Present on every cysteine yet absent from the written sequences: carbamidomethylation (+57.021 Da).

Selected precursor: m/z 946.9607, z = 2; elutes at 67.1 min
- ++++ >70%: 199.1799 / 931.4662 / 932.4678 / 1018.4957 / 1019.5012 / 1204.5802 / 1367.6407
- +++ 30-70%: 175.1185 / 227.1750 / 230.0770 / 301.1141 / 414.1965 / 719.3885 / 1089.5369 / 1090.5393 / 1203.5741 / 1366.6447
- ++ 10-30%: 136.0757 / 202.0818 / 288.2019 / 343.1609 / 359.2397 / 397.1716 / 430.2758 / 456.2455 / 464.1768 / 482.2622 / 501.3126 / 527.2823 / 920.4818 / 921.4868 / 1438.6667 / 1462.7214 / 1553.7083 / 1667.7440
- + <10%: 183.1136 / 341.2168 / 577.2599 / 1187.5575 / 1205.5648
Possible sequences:
* IINDAYNASPDSMAAALR, probability 99%
Mods: none
Elemental formula: C80H129N23O28S
Share of listed intensity explained: 72%
Backbone bonds with an ion: 14 of 17
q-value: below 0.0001
Measured neutral mass: 1891.907 Da
Order taken from the database: P10-D11, S12-M13
Peaks accounted for:
y9+ 13C: 932.47
y9+: 931.47
y10+ 13C: 1019.50
y10+: 1018.50
a2+: 199.18
internal-NDA: 301.11
y12+: 1203.57
b2+: 227.18
y1+: 175.12
y11+: 1089.54
y7+: 719.39
internal-ND: 230.08
internal-INDA: 414.20
y13+: 1366.64
b4+: 456.25
y2+: 288.20
internal-IND: 343.16
imm Y: 136.08
internal-ND-CO: 202.08
y4+: 430.28
y3+: 359.24
internal-NDAY: 464.18
b5+: 527.28
y5+: 501.31
b3+: 341.22

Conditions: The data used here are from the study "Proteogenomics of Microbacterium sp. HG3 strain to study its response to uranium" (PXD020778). Organism: Microbacterium sp. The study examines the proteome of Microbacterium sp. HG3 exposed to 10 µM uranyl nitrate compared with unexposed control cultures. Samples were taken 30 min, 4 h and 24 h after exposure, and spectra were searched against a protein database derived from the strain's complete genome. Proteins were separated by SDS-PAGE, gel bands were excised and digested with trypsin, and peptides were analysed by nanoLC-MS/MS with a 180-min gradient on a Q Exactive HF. Sample conditions: strain: HG3. For digestion, trypsin was used. The instrument was Q Exactive HF.